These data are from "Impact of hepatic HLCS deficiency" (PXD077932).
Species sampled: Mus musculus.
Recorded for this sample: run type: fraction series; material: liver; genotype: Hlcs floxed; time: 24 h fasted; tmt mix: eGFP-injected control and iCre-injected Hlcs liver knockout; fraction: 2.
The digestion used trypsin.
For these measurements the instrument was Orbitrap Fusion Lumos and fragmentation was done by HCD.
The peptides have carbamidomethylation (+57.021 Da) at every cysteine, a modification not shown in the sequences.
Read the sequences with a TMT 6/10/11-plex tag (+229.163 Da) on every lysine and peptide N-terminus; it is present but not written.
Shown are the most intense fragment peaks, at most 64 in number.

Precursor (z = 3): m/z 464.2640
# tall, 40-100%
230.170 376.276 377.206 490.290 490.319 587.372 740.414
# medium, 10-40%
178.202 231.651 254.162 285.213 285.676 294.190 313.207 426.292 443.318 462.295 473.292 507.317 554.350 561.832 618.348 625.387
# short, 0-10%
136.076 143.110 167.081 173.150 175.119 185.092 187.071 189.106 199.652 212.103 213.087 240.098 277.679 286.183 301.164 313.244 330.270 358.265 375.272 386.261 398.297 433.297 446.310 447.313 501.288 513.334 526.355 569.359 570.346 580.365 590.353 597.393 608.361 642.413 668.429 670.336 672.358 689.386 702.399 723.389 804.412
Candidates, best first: {"M[Oxidation]LQADPNK": 0.99}
Modified residues: oxidation on M1; Precursor mass error: +0.7 ppm; Explained intensity: 73%; Bonds covered: 7 of 7; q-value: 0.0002; Organism: Mus musculus; Stretches of unproven order: none
Fragment matches: internal-DP-CO (185.092), internal-AD (187.071), internal-PN (212.103), internal-DP (213.087), whole tag (230.170), y3-NH3++ (285.676), y3++ (294.190), y1-H2O (358.265), y1 (376.276), b1 (377.206), b2-CH4SO (426.292), a2 (462.295), y2-NH3 (473.292), b2 (490.290), y2 (490.319), b3-CH4SO (554.350), y3-H2O (569.359), y3-NH3 (570.346), y3 (587.372), a3 (590.353), b3 (618.348), b4-CH4SO (625.387), b4-NH3 (672.358), b4 (689.386), y4 (702.399), b5-CH4SO (740.414), b5 (804.412)